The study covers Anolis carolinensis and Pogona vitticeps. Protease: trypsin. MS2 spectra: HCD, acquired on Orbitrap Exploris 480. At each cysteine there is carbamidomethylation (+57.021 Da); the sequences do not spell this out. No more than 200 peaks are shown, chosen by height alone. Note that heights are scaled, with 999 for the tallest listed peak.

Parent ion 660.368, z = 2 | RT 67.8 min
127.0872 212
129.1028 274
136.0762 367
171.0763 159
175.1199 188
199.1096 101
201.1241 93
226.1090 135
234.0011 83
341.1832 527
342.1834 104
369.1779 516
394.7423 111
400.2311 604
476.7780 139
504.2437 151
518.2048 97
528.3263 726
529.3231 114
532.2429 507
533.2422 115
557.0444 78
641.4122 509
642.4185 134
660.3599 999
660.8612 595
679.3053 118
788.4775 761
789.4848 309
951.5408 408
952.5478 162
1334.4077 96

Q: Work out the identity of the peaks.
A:
175.1199 y1+ +R
400.2311 y3+ +PQ
528.3263 y4+ +K
641.4122 y5+ +I
788.4775 y6+ +F
394.7423 y6++
951.5408 y7+ +Y
369.1779 b4+
532.2429 b5+ +Y
679.3053 b6+ +F
171.0763 a2+
341.1832 a4+
504.2437 a5+
660.3599 precursor++
136.0762 immonium Y
342.1834 a4+ M+1
533.2422 b5+ M+1
642.4185 y5+ M+1
660.8612 precursor++ M+1
789.4848 y6+ M+1
952.5478 y7+ M+1

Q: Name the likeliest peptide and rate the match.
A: (-17.03)-QSGLYFIKPQR, probability 90%

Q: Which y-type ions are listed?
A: y1, y3, y4, y5, y6 and y7.

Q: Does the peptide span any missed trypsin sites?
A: No, none.